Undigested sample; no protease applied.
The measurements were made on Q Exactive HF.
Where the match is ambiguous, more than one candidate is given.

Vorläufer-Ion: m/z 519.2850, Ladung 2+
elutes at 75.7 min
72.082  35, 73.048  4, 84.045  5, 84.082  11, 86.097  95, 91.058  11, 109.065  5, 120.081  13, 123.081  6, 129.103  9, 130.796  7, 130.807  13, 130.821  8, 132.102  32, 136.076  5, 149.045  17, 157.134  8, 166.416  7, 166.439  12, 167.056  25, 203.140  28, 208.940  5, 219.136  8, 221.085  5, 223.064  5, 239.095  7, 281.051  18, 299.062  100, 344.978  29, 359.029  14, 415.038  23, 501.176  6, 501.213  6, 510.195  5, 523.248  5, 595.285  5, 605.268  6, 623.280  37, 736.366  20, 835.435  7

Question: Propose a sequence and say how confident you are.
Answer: EHENIIVAI
P(correct): 0.99

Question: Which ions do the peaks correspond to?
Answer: V immonium = 72.082, E-H2O immonium = 84.045, L/I immonium = 86.097, y1 = 132.102, y2 = 203.140, b4 = 510.195, a5 = 595.285, b5-H2O = 605.268, b5 = 623.280, b6 = 736.366, b7 = 835.435

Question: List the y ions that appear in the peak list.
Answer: y1 and y2.

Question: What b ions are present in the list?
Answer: b4, b5, b6 and b7.

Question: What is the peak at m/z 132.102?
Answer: The ion y1 gives the peak at m/z 132.102; it corresponds to the last residue (I), charge 1+.